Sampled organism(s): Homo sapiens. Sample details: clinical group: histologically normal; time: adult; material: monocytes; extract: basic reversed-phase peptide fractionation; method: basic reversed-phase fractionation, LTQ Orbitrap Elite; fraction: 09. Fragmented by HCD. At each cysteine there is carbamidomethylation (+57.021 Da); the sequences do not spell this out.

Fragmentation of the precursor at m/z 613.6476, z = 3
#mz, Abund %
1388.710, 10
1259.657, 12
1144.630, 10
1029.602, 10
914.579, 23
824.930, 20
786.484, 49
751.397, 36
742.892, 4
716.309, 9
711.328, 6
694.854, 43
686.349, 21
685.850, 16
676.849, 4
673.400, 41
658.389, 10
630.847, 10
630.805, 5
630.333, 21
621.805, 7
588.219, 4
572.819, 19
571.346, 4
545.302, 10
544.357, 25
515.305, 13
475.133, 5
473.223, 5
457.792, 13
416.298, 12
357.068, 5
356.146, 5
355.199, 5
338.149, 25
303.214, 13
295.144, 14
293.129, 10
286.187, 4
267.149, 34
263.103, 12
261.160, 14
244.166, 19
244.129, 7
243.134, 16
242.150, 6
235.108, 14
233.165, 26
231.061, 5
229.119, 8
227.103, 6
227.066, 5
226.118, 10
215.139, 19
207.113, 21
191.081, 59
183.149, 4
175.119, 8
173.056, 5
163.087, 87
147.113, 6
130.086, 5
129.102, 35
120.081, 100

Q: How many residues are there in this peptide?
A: Peptide length = 14 residues.

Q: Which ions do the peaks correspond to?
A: 147.113 = y1; 303.214 = y2; 416.298 = y3; 544.357 = y4; 673.400 = y5; 786.484 = y6; 914.579 = y7; 457.792 = y7²⁺; 1029.602 = y8; 515.305 = y8²⁺; 1144.630 = y9; 572.819 = y9²⁺; 1259.657 = y10; 630.333 = y10²⁺; 1388.710 = y11; 694.854 = y11²⁺; 751.397 = y12²⁺; 824.930 = y13²⁺; 191.081 = b1; 338.149 = b2; 129.102 = y1-H2O; 130.086 = y1-NH3; 286.187 = y2-NH3; 685.850 = y11-H2O²⁺; 163.087 = a1; 215.139 = internal-LE-CO; 231.061 = internal-DD; 233.165 = internal-FL-CO; 242.150 = internal-QI; 243.134 = internal-LE; 244.129 = internal-DK; 261.160 = internal-FL; 475.133 = internal-EDDD; 120.081 = imm(F); 686.349 = y11-H2O²⁺ 13C

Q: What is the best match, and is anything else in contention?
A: [+43.0058]-FFLEDDDKLEQIRK [very high, 99%]